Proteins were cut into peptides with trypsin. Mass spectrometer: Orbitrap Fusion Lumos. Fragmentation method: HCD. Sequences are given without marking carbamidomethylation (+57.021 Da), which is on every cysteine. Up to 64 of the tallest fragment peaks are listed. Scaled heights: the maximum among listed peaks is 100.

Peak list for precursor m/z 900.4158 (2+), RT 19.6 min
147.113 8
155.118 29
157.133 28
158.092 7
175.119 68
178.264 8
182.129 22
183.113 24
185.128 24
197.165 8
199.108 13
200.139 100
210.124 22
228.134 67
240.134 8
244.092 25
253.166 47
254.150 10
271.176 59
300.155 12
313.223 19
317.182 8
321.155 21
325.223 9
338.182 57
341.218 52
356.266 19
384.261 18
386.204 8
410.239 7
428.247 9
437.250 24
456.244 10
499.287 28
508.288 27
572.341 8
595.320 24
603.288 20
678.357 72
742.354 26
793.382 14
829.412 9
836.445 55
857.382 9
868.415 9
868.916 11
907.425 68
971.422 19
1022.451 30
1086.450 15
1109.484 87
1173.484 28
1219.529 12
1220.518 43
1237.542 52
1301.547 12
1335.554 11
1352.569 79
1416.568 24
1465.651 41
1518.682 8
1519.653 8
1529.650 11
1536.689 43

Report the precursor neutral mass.
1798.817 Da. Working: subtract the proton mass 1.00728 from the m/z, then multiply by 2.

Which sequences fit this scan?
AKALDQSDNDM(+15.99)SAVYR (0.99)

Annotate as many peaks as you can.
158.09  y1-NH3
175.12  y1
182.13  b2-H2O
183.11  b2-NH3
200.14  b2
253.17  b3-H2O
254.15  b3-NH3
271.18  b3
300.16  internal ALD
313.22  internal KAL
321.16  y2-NH3
338.18  y2
356.27  a4
384.26  b4
428.25  internal KALD
437.25  y3
499.29  b5
508.29  y4
595.32  y5
678.36  y6-CH4SO
742.35  y6
793.38  y7-CH4SO
857.38  y7
868.42  parent-CH4SO(2+)
868.92  parent-CH4SO(2+) M+1
907.43  y8-CH4SO
971.42  y8
1022.45  y9-CH4SO
1086.45  y9
1109.48  y10-CH4SO
1173.48  y10
1237.54  y11-CH4SO
1301.55  y11
1352.57  y12-CH4SO
1416.57  y12
1465.65  y13-CH4SO
1529.65  y13
1536.69  y14-CH4SO

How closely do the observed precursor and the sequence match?
Using the theoretical m/z of 900.4151, one obtains an error of +0.8 ppm.